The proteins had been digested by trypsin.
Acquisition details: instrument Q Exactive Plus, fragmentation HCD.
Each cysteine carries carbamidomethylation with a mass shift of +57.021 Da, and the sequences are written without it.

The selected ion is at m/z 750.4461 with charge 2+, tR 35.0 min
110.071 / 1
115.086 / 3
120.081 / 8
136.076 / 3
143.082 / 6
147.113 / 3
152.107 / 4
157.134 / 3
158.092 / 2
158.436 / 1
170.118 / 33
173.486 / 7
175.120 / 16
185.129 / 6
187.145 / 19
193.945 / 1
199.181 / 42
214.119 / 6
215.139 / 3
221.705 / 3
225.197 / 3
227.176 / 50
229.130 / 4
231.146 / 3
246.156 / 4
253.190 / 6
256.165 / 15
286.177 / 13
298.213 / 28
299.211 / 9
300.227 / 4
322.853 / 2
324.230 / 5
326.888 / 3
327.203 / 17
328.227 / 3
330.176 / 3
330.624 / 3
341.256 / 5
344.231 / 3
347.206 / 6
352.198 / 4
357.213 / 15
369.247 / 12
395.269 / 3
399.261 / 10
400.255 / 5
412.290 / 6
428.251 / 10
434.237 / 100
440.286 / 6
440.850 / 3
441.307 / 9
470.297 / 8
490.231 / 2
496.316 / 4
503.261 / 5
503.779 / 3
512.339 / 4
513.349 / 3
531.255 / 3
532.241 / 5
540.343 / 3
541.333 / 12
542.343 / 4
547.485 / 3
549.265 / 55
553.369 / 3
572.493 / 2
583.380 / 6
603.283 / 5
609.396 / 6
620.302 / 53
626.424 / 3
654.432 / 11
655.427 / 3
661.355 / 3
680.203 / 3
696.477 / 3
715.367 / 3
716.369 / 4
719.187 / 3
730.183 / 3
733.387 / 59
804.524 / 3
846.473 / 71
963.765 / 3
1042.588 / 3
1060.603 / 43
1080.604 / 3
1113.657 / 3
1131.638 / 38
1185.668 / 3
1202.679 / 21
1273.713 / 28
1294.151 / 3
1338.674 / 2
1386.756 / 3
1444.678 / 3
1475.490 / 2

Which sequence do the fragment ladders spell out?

Charge 2+ and m/z 750.4461 put the neutral mass of the precursor at 1498.878 Da.

y series read C-terminus first; origin at water plus a proton (19.018):
y1 175.120: +156.102 = R
y2 246.156: +71.036 = A
y3 347.206: +101.050 = T
y4 434.237: +87.031 = S
y5 549.265: +115.028 = D
y6 620.302: +71.037 = A
y7 733.387: +113.085 = L/I
y8 846.473: +113.086 = L/I
y? 1060.603: +214.130 = possibly L/I + T (order not shown)
y? 1131.638: +71.035 = A
y? 1202.679: +71.041 = A
y? 1273.713: +71.034 = A
From the end of the y ladder to the whole peptide (MH+): 226.17 = maybe L/I + L/I

With a proton (1.007) as the starting point, the b ladder from the N-terminus reads:
b2 227.176: +226.169 = maybe L/I + L/I
b3 298.213: +71.037 = A
b4 369.247: +71.034 = A
b5 440.286: +71.039 = A

Putting the steps together: {226.169}AAA{214.130}LLADSTAR. This is not a full sequence. Any L could be I.

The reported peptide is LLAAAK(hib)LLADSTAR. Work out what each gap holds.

LL accounts for the 226.169 gap (calc. 226.168).
K(hib) accounts for the 214.130 gap (calc. 214.132).
Its calculated mass is 1498.872 Da, and the precursor gives 1498.878.

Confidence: 0.90
Peak annotations: internal-AA-CO 115.086, internal-AA 143.082, internal-LA-CO 157.134, y1-NH3 158.092, y1 175.120, internal-LA 185.129, a2 199.181, internal-AAA 214.119, b2 227.176, y2-NH3 229.130, y2 246.156, internal-LAA 256.165, internal-AK(hib) 286.177, b3 298.213, internal-K(hib)L-CO 300.227, internal-LAAA 327.203, internal-K(hib)L 328.227, y3-NH3 330.176, a4 341.256, y3 347.206, internal-AAK(hib) 357.213, b4 369.247, internal-AK(hib)L 399.261, a5 412.290, internal-AAAK(hib) 428.251, y4 434.237, b5 440.286, internal-K(hib)LL 441.307, internal-AAK(hib)L 470.297, y5-H2O 531.255, y5-NH3 532.241, y5 549.265, y6 620.302, y7 733.387, y8 846.473, y9-H2O 1042.588, y9 1060.603, y10 1131.638, y11 1202.679, y12 1273.713